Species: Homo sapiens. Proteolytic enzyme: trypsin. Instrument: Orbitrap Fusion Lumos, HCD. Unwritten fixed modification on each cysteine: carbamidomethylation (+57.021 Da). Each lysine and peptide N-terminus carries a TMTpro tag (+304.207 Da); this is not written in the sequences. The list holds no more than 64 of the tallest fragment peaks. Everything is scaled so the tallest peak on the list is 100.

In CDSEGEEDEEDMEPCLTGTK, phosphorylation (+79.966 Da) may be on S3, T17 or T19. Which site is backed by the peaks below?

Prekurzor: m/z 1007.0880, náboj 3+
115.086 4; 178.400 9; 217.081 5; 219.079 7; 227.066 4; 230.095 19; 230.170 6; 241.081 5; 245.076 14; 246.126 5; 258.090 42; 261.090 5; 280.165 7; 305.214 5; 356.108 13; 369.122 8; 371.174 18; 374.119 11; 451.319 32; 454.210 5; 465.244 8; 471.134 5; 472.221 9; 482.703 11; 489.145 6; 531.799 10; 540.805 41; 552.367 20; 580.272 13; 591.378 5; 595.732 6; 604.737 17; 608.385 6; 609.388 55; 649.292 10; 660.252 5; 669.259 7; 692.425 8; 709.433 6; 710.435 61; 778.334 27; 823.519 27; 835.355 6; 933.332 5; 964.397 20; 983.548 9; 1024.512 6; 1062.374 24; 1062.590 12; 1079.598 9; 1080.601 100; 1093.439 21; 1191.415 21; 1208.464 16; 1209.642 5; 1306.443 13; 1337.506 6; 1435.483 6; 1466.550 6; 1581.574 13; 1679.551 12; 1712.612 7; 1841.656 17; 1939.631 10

Result: site S3, CDS[Phospho]EGEEDEEDMEPCLTGTK. y7++ at 540.805, y4 at 710.435 and y7 at 1080.601 will fit S3 but will not fit T17. Evidence: y3 at 609.388, y4 at 710.435 and y7 at 1080.601. Fits S3. Does not fit T19.

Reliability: 0.99
Marked peaks: 217.081 = int(ED-CO), 227.066 = int(ED-H2O), 230.095 = int(PC-CO), 245.076 = int(ED), 258.090 = int(PC), 261.090 = int(ME), 305.214 = whole tag, 356.108 = int(EED-H2O), 371.174 = int(PCL), 374.119 = int(EED), 451.319 = y1, 465.244 = b1, 472.221 = int(PCLT), 489.145 = int(DEED), 531.799 = y7-H2O++, 540.805 = y7++, 552.367 = y2, 580.272 = b2, 591.378 = y3-H2O, 609.388 = y3, 649.292 = b3-H3PO4, 692.425 = y4-H2O, 710.435 = y4, 778.334 = b4-H3PO4, 823.519 = y5, 835.355 = b5-H3PO4, 933.332 = b5, 964.397 = b6-H3PO4, 983.548 = y6, 1062.374 = b6, 1062.590 = y7-H2O, 1080.601 = y7, 1093.439 = b7-H3PO4, 1191.415 = b7, 1208.464 = b8-H3PO4, 1209.642 = y8, 1306.443 = b8, 1337.506 = b9-H3PO4, 1435.483 = b9, 1466.550 = b10-H3PO4, 1581.574 = b11-H3PO4, 1679.551 = b11, 1712.612 = b12-H3PO4, 1841.656 = b13-H3PO4, 1939.631 = b13